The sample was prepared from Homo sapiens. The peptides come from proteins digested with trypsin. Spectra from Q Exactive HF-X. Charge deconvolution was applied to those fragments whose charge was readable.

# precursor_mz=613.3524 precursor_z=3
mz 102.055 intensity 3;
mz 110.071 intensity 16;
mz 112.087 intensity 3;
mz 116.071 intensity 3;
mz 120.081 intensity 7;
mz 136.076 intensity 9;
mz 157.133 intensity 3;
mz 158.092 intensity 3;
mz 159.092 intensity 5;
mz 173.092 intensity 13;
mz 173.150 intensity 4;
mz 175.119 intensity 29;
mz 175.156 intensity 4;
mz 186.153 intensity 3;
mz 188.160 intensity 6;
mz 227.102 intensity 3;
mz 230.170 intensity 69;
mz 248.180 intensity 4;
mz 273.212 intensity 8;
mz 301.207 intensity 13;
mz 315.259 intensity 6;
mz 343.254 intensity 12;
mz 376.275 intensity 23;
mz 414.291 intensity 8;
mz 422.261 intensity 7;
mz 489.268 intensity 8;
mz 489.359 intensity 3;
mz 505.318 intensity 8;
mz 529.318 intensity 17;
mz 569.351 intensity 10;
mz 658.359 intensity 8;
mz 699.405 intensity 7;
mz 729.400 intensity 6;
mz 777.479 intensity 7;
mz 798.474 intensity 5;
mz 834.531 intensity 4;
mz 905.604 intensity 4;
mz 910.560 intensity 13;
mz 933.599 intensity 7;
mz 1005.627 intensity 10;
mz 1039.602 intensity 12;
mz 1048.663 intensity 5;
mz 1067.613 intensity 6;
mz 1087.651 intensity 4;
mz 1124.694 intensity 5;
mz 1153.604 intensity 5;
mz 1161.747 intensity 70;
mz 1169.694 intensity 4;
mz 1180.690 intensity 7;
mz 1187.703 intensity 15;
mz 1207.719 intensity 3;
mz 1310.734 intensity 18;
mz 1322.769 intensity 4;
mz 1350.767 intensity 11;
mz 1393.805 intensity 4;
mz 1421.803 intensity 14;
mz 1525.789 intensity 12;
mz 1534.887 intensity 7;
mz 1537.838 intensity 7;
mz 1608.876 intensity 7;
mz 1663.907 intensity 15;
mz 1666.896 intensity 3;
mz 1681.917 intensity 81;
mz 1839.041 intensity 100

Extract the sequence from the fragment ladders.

Precursor (3+) at m/z 613.3524: neutral mass 1837.035 Da.

y series, C-terminal residue first, counted from water plus a proton (19.018):
y1 175.119: +156.101 = R
y? 1180.690: +1005.571 = a gap, left open
y? 1537.838: +357.148 = a gap, left open
Last y ion to MH+: 300.20 = A with the terminal +229.16

b ladder, read from the N-terminal end, beginning with a proton (1.007):
b1 301.207: +300.200 = A with the terminal +229.16
b2 414.291: +113.084 = L/I
b3 529.318: +115.027 = D
b4 658.359: +129.041 = E
b5 729.400: +71.041 = A
b7 1187.703: +458.303 = possibly K(+229.16) + T (order not shown)
b8 1350.767: +163.064 = Y
b9 1421.803: +71.036 = A
b10 1534.887: +113.084 = L/I
The gap from the last b ion to the whole peptide (MH+, less water) is 285.15, which corresponds to possibly E + R, or V + W (order not shown)

b 1534.887 plus y 175.119 differs from the neutral mass plus two protons by 129.04 = E

Together the steps give [TMT6plex]-ALDEA(458.303 Da)YALER, with each open stretch written as its mass. L is written for L/I.

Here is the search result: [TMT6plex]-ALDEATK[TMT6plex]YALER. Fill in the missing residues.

458.303: TK[TMT6plex], 458.306 by calculation
The peptide's calculated mass is 1837.035 Da.

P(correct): 0.99
Ion assignments:
| m/z | ion |
|---|---|
| 230.170 | whole tag |
| 175.119 | y1 |
| 529.318 | b3 |
| 1187.703 | b7 |
| 1421.803 | b9 |
| 301.207 | b1 |
| 1350.767 | b8 |
| 136.076 | immonium Y |
| 273.212 | a1 |
| 658.359 | b4 |
| 414.291 | b2 |
| 1180.690 | y8 |
| 1534.887 | b10 |
| 1537.838 | y11 |
| 729.400 | b5 |
| 1169.694 | b7-H2O |
| 1322.769 | a8 |
| 1393.805 | a9 |
| 102.055 | immonium E |
| 158.092 | y1-NH3 |
| 112.087 | immonium R-NH3 |